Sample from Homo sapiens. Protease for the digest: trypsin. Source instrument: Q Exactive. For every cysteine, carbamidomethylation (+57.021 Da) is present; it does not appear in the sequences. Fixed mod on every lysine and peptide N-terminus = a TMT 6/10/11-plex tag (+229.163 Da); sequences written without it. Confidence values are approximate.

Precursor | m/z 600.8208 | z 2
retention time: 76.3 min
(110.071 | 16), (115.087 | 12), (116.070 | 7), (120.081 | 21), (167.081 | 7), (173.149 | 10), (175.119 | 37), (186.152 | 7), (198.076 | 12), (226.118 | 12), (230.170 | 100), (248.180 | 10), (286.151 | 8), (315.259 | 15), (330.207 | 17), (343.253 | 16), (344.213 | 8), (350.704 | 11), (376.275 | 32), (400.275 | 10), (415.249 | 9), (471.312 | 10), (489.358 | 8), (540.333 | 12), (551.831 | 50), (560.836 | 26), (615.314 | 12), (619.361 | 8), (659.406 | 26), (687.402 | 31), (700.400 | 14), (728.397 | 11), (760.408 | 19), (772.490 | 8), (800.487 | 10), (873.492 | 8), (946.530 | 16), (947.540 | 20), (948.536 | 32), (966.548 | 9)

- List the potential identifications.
  IGAS[+79.9663]FLQR [0.99]

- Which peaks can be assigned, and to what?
  230.170 -> intact tag; 551.831 -> prec-H3PO4^2; 175.119 -> y1; 687.402 -> b5-H3PO4; 120.081 -> imm. F; 760.408 -> y7-H3PO4; 343.253 -> b1; 315.259 -> a1; 540.333 -> b4-H3PO4; 471.312 -> b3; 400.275 -> b2; 800.487 -> b6-H3PO4; 286.151 -> y2-NH3